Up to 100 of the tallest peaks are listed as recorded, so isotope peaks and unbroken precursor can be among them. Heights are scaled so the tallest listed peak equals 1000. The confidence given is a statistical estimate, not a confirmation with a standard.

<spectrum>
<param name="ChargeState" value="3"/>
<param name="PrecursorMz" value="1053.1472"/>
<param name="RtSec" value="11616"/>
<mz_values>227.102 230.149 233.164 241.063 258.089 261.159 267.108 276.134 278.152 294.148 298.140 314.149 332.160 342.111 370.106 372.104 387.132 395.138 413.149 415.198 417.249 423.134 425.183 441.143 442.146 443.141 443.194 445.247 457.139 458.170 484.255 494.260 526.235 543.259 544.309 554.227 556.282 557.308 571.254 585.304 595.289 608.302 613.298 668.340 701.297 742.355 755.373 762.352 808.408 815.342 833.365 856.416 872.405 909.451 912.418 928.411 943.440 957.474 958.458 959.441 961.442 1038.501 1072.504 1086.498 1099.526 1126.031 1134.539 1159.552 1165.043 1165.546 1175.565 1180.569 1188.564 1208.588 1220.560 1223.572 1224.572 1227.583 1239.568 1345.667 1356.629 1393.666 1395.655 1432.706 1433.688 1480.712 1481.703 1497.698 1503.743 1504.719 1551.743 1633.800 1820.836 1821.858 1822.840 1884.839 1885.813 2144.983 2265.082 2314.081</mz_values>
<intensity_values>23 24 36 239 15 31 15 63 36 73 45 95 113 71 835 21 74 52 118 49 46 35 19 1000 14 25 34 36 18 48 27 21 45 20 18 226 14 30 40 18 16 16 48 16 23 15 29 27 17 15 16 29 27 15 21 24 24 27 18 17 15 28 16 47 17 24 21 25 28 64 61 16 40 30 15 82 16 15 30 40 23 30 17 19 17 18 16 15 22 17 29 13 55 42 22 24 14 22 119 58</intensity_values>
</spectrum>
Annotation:
y2 +MK 278.152
y6 755.373
y7 +T 856.416
y8 +T 957.474
y10 +HE 1223.572
y12 +GI 1393.666
y13 +S 1480.712
y14 +A 1551.743
y17 +GM(ox)E 1884.839
y19 +FL 2144.983
y21 2+ +PS 1165.043
b2 +C(pyrocam)P 241.063
b3 +E 370.106
b4 +A 441.143
b5 +L 554.227
b6 +F 701.297
y17-CH4SO 1820.836
y21-CH4SO 2265.082
y22-NH3 2+ 1220.560
b4-H2O 423.134
a3 342.111
a4 413.149
a5 526.235
int. PE 227.102
int. LF-CO 233.164
int. LF 261.159
int. HE 267.108
int. FQ 276.134
int. PEA 298.140
int. PSF-H2O 314.149
int. PSF 332.160
b4 13C 442.146
y21 2+ 13C 1165.546
y10 13C 1224.572
y13 13C 1481.703
Best hit: C(pyrocam)PEALFQPSFLGM(ox)EASGIHETTYNSIMK
Assignment confidence: 0.65
Lower-ranked matches: C(pyrocam)PEALFQP(ox)SFLGMEASGIHETTYNSIMK (0.05); another sequence or form (0.30)

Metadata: The sample material stems from Schistosoma mansoni. Sample details: material: male posterior third (back end); time: adult, 45 days after mouse infection; sex: male. Proteins were subjected to digestion with trypsin.